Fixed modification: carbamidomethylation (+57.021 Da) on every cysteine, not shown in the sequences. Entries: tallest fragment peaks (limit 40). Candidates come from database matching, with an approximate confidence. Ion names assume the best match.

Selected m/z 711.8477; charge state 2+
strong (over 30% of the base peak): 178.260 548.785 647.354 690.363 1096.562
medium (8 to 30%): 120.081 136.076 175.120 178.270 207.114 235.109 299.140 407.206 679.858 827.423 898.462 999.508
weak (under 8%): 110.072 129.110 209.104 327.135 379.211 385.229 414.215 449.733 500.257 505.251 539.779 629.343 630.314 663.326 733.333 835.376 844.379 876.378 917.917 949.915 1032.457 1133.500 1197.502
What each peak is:
| m/z | ion |
|---|---|
| 110.072 | imm. H |
| 136.076 | imm. Y |
| 175.120 | y(1)+ |
| 209.104 | int(AH) |
| 299.140 | a(2)+ |
| 327.135 | b(2)+ |
| 407.206 | int(PTAH) |
| 414.215 | y(7)++ |
| 449.733 | y(8)++ |
| 500.257 | y(9)++ |
| 539.779 | y(10)-H2O++ |
| 548.785 | y(10)++ |
| 630.314 | y(11)++ |
| 690.363 | y(6)+ |
| 733.333 | b(6)+ |
| 827.423 | y(7)+ |
| 898.462 | y(8)+ |
| 999.508 | y(9)+ |
| 1096.562 | y(10)+ |
Proposed sequence: YYPTAHPSMTVR
Probability: 0.99
Mods: none | Cleavages seen: 7 of 11 | Source protein: Cytochrome P450 monooxygenase protein (RHE_PD00249, Q8KLD6) | Position in protein: 432-443 | Observed mass: 1421.681 Da

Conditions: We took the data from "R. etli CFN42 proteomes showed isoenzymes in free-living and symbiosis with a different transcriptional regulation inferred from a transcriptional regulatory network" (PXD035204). Sample: Rhizobium etli CFN 42. Experimental condition: strain: CFN42; material: bacteroids from root nodules; setting: symbiosis with Phaseolus vulgaris; time: 18 days post-inoculation. The digesting enzyme was trypsin. Setup: LTQ, HCD.